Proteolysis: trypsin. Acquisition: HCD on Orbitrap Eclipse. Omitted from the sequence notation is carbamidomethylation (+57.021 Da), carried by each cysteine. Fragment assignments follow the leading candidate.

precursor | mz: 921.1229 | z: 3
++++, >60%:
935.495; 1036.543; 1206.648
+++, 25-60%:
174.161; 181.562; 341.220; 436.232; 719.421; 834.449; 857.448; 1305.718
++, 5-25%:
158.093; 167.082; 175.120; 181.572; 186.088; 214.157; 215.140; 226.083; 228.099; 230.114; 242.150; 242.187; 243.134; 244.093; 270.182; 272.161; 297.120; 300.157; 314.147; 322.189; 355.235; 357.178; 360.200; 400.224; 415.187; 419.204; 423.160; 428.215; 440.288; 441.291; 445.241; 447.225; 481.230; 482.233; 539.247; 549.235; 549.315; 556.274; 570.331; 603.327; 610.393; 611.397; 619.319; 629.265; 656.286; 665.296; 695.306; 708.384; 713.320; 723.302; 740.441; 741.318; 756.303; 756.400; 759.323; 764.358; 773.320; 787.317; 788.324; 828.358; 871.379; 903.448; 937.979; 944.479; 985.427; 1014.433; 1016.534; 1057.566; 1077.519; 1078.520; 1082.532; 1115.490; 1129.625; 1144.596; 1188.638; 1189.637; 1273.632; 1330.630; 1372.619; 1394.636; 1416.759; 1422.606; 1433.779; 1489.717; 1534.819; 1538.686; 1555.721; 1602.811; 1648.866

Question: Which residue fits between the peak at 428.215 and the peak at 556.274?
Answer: Observed difference: 128.059. Matching residue: glutamine (Q). Residue mass: 128.059.

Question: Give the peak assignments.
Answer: 175.120 = y1 | 322.189 = y2 | 436.232 = y3 | 549.315 = y4 | 719.421 = y5 | 834.449 = y6 | 935.495 = y7 | 1036.543 = y8 | 1206.648 = y9 | 1305.718 = y10 | 1433.779 = y11 | 1534.819 = y12 | 1648.866 = y13 | 243.134 = b2 | 357.178 = b3 | 428.215 = b4 | 556.274 = b5 | 985.427 = b10 | 1555.721 = b15 | 158.093 = y1-17 | 419.204 = y3-17 | 1188.638 = y9-18 | 1416.759 = y11-17 | 708.384 = y11-18(2+) | 539.247 = b5-17 | 1538.686 = b15-17 | 215.140 = a2 | 186.088 = int NA | 226.083 = int EN-18 | 230.114 = int TQ | 242.187 = int VK(ac)-28 | 244.093 = int EN | 270.182 = int VK(ac) | 272.161 = int K(ac)T | 314.147 = int NAQ | 1189.637 = y9-18 iso1

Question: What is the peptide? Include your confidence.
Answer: IENAQGSGNNQNTQVK(ac)TTDK(ac)LNFR, probability 90%

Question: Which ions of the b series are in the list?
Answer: b2, b3, b4, b5, b10 and b15.

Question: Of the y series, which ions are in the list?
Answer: y1, y2, y3, y4, y5, y6, y7, y8, y9, y10, y11, y12 and y13.

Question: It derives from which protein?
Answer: tRNA ligase (TRL1, P09880), residues 710 to 733.

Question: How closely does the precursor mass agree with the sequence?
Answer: Calc. m/z 921.1215, error +1.5 ppm.